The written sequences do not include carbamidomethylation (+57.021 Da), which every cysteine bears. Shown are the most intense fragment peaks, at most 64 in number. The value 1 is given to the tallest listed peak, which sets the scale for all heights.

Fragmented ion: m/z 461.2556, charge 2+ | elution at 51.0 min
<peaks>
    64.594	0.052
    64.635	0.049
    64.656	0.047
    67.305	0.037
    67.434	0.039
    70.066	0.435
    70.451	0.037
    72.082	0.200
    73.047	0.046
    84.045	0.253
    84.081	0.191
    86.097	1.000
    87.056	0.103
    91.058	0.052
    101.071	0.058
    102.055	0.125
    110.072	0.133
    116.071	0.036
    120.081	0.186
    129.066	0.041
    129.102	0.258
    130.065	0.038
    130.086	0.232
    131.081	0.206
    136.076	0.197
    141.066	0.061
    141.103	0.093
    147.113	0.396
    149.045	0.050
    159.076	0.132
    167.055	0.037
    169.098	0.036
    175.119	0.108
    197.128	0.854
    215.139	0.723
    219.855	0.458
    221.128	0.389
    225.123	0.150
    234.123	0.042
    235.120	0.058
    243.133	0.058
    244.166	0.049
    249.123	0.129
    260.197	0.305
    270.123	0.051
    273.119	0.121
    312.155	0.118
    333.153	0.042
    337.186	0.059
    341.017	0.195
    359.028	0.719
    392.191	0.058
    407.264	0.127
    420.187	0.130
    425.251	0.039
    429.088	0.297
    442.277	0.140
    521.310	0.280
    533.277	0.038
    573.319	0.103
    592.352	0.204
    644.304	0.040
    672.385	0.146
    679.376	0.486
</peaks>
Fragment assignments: 147.11 -> y1, 260.20 -> y2, 407.26 -> y3, 521.31 -> y4, 592.35 -> y5, 679.38 -> y6, 243.13 -> b2, 129.10 -> y1-H2O, 130.09 -> y1-NH3, 225.12 -> b2-H2O, 312.16 -> b3-H2O, 644.30 -> b6-H2O, 102.06 -> a1, 215.14 -> a2, 273.12 -> int(SAN), 333.15 -> int(ANF), 420.19 -> int(SANF), 84.05 -> imm. E-H2O, 84.08 -> imm. K-NH3, 86.10 -> imm. L/I, 87.06 -> imm. N, 120.08 -> imm. F
Leading candidate: ELSANFLK
Confidence in the match: 99%
Mods: none
Molecular formula: C42H68N10O13
Calculated mass: 920.4967 Da
Precursor mass error: -0.1 ppm
Cleavages seen: 6 of 7
Protein: SUMO-activating enzyme subunit (Uba2, Q7KJV6)
Location: 342-349
Residues whose order the peaks leave open: E1-L2

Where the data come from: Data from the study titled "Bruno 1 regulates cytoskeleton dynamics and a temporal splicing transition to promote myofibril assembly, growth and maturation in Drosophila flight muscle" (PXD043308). Derived from Drosophila melanogaster. The study examines how the CELF family RNA-binding protein Bruno 1 (Bru1) controls myofibril assembly, growth and maturation and a developmental splicing transition in Drosophila indirect flight muscle. Whole-proteome label-free mass spectrometry compared control (w1118) and bru1 mutant (bru1M2) flight muscle at 72 h after puparium formation and in 1-day adults, with 4 biological replicates per genotype, alongside mRNA-Seq. Recorded for this sample: material: flight muscle. The protein sample was treated with trypsin for digestion. Spectra from Q Exactive HF, fragmentation method HCD.